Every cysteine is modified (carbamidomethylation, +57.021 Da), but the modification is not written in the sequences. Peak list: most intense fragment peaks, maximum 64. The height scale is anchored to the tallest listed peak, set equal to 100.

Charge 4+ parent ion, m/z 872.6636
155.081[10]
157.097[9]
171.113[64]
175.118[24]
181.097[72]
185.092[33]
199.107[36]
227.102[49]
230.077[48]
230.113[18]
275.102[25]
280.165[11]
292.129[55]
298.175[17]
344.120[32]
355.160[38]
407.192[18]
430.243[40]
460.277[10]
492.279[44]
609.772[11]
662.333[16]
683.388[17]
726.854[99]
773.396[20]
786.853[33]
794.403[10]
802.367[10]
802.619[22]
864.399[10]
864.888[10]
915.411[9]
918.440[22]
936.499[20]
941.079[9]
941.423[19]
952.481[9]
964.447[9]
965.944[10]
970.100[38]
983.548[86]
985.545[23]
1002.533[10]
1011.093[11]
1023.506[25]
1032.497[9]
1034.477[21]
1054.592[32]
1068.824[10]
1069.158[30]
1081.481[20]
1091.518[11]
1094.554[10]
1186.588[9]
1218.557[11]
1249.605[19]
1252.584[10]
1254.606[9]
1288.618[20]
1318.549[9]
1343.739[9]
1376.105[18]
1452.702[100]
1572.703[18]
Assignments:
* 171.11 = b2
* 175.12 = y1
* 609.77 = y11++
* 786.85 = y14++
* 915.41 = y17++
* 965.94 = y18++
* 1034.48 = y19++
* 1068.82 = y30+++
* 1069.16 = y30+++ isotope
* 1081.48 = y10
* 1218.56 = y11
* 1572.70 = y14
ID: AVLPSISASCYASIHTGVTPQEHGCTGNGNVFR
Confidence: highly likely, 90%
Mods: only the fixed ones; Molecular formula: C148H231N45O49S2; Precursor error: -4.5 ppm; Bonds covered: 9 of 32; Protein: Type I phosphodiesterase/nucleotide pyrophosphatase family protein (SPO3000, Q5LP50); Taxon: Ruegeria pomeroyi; Measured neutral mass: 3486.625 Da
Looks chimeric with: SAAPAPEQSLAPEPTLAPEQAAAVVAK [z=3] - b3 230.11, y10 983.55, b11 1023.51, y11 1054.59, b13 1249.61

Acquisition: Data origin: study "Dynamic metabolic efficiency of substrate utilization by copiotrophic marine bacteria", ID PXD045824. The study's record names Alteromonas macleodii and Ruegeria pomeroyi DSS-3. Experimental condition: strain: DSS-3; material: cells; medium: acetate. Digestion protease: trypsin. Data acquired on Orbitrap Fusion.